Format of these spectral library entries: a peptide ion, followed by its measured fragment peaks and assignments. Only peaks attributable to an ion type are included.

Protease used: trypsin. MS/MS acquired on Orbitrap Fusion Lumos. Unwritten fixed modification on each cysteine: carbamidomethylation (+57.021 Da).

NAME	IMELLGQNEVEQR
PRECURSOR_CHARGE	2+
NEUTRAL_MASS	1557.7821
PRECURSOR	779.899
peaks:
mz[101.071]=21 immonium Q
mz[102.055]=18 immonium E
mz[104.053]=20 immonium M
mz[175.119]=65 y1
mz[199.180]=46 internal LL-28
mz[215.139]=48 internal EL-28
mz[217.137]=263 a2
mz[225.121]=18 internal EL-18
mz[227.175]=35 internal LL
mz[233.095]=16 internal ME-28
mz[243.134]=49 internal EL
mz[244.093]=17 internal NE
mz[245.132]=223 b2
mz[261.090]=128 internal ME
mz[303.176]=117 y2
mz[338.204]=24 internal ELL-18
mz[346.179]=24 a3
mz[356.216]=48 internal ELL
mz[374.174]=490 b3
mz[432.218]=77 y3
mz[459.262]=44 a4
mz[487.256]=104 b4
mz[531.286]=87 y4
mz[660.334]=43 y5
mz[774.370]=150 y6
mz[884.412]=16 y7-18
mz[885.411]=27 y7-17
mz[902.431]=104 y7
mz[941.434]=16 y8-18
mz[942.431]=87 y8-17
mz[959.452]=999 y8
mz[1055.513]=37 y9-17
mz[1072.536]=452 y9
mz[1185.620]=178 y10
mz[1296.648]=17 y11-18
mz[1314.668]=114 y11
mz[1445.717]=17 y12
Confidence: 0.99